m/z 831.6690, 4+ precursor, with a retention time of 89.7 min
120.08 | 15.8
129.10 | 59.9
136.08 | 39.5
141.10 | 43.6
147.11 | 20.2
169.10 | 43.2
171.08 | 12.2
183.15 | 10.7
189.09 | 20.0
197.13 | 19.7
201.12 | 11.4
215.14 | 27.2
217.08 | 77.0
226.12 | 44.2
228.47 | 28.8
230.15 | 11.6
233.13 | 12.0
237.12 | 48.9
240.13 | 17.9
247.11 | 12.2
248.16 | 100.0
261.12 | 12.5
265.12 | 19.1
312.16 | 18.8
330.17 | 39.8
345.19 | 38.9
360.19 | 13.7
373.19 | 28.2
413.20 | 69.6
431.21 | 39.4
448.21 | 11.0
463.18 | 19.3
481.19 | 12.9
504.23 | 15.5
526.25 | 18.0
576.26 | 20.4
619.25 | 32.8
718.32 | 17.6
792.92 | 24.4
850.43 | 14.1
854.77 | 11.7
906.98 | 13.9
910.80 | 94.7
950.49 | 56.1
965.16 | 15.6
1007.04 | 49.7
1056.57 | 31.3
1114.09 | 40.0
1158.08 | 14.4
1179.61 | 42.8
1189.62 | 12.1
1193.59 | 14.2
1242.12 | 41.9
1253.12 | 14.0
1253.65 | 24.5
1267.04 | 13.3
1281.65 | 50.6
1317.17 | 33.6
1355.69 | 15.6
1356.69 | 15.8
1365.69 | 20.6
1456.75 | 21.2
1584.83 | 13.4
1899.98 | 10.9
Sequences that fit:
1) TDITYPAGFMDVISIDKTGENFRLIYDTK	high
Modified residues: none
Molecular formula: C150H231N35O48S
Intensity explained: 83%
Bonds covered: 19 of 28
Source protein: Small ribosomal subunit protein eS4, X isoform (RPS4X, P62701)
Neutral mass: 3322.647 Da
Labelled peaks:
m/z 120.08: Imm-F
m/z 129.10: y1-H2O
m/z 136.08: Imm-Y
m/z 141.10: internal PA-CO
m/z 147.11: y1
m/z 169.10: internal PA
m/z 189.09: a2
m/z 197.13: internal IT-H2O
m/z 201.12: internal IS
m/z 215.14: internal IT
m/z 217.08: b2
m/z 226.12: internal PAG
m/z 230.15: y2-H2O
m/z 233.13: internal YP-CO
m/z 237.12: internal TY-CO
m/z 247.11: internal TY-H2O
m/z 248.16: y2
m/z 261.12: internal YP
m/z 265.12: internal TY
m/z 312.16: b3-H2O
m/z 330.17: b3
m/z 373.19: internal PAGF
m/z 413.20: b4-H2O
m/z 431.21: b4
m/z 504.23: internal PAGFM
m/z 526.25: y4
m/z 576.26: b5-H2O
m/z 619.25: internal PAGFMD
m/z 792.92: y13++
m/z 850.43: y14++
m/z 854.77: y22+++
m/z 906.98: y15++
m/z 910.80: y24+++
m/z 950.49: y16++
m/z 965.16: y25+++
m/z 1007.04: y17++
m/z 1056.57: y18++
m/z 1114.09: y19++
m/z 1179.61: y20++
m/z 1281.65: y22++
m/z 1317.17: y23++
m/z 1355.69: y11
m/z 1356.69: y24-H2O++
m/z 1365.69: y24++
m/z 1456.75: y12
m/z 1584.83: y13
m/z 1899.98: y16

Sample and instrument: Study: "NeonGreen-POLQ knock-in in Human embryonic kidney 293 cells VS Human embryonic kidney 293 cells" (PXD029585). The specimen is from Homo sapiens. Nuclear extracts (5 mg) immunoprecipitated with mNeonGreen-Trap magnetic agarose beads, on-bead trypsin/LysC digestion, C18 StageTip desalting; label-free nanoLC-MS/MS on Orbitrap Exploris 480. Recorded for this sample: strain: HEK-293T; material: nuclear extract; extract: mNeonGreen-Trap immunoprecipitation. Cleavage enzyme: trypsin. Spectra were recorded on Orbitrap Exploris 480 using HCD fragmentation.